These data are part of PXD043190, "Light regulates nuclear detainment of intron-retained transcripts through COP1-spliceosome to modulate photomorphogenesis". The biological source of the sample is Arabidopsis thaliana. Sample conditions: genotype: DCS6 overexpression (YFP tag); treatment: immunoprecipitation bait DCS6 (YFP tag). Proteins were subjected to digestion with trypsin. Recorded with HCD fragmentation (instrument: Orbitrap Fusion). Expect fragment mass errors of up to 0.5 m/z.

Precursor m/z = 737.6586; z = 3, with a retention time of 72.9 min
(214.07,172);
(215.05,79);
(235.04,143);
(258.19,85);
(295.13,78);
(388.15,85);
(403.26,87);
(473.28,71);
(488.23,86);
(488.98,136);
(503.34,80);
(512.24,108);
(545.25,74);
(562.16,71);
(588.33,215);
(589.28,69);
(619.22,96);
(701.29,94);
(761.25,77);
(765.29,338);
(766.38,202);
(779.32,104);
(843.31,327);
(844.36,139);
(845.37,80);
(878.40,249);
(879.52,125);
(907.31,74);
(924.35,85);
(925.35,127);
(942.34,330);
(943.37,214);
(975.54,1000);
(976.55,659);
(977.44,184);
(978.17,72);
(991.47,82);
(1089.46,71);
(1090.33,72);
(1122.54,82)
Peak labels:
388.15,y3 +IQK
503.34,y4 +D
765.29,y6 +FD
878.40,y7 +I
975.54,y8 +P
488.23,y8 2+
1122.54,y9 +M[+15.9949]
562.16,y9 2+
235.04,b2 +M[+15.9949]S
512.24,b4 +NY
843.31,b7 +DTD
942.34,b8 +V
1089.46,b9 +F
545.25,b9 2+
619.22,b10 2+ +M[+15.9949]
258.19,y2-NH3
924.35,b8-H2O
925.35,b8-NH3
766.38,y6 M+1
844.36,b7 M+1
879.52,y7 M+1
943.37,b8 M+1
976.55,y8 M+1
First choice: M[+15.9949]SNYDTDVFM[+15.9949]PIFDDIQK (prob. 0.99)
Modifications: oxidation on M1 and oxidation on M10 | Calculated mass: 2209.9548 Da | Mass error: -0.4 ppm | Explained intensity: 73% | Bond coverage: 10 of 17 | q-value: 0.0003 | Neutral mass: 2209.954 Da | Order not shown by the fragments: M1-S2, N3-Y4, D5-D7, F13-D14, I16-K18